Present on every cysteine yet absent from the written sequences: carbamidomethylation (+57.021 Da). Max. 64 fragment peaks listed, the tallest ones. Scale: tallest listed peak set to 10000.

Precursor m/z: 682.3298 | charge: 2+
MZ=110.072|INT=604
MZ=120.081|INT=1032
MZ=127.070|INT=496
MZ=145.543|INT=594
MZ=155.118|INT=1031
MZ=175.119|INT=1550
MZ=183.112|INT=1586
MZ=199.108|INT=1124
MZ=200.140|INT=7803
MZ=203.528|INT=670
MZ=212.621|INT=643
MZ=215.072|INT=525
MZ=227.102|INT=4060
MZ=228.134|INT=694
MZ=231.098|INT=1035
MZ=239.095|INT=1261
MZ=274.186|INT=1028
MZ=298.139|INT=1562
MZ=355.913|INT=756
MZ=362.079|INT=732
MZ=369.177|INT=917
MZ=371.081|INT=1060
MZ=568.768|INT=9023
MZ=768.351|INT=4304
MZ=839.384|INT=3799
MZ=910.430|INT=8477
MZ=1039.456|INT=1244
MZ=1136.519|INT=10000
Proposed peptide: NLPEAASYDEVR
P(correct): 0.99
Precursor mass error: +2.6 ppm
Explained intensity: 82%
Bond coverage: 7 of 11
Protein's organism: Homo sapiens
Fragment annotation: 175.12 = y1; 199.11 = internal-PE-28; 200.14 = a2; 227.10 = internal-PE; 228.13 = b2; 274.19 = y2; 298.14 = internal-PEA; 369.18 = internal-PEAA; 568.77 = y10^2; 768.35 = y6; 839.38 = y7; 910.43 = y8; 1039.46 = y9; 1136.52 = y10

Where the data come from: Sample species: Homo sapiens. The method of fragmentation was HCD.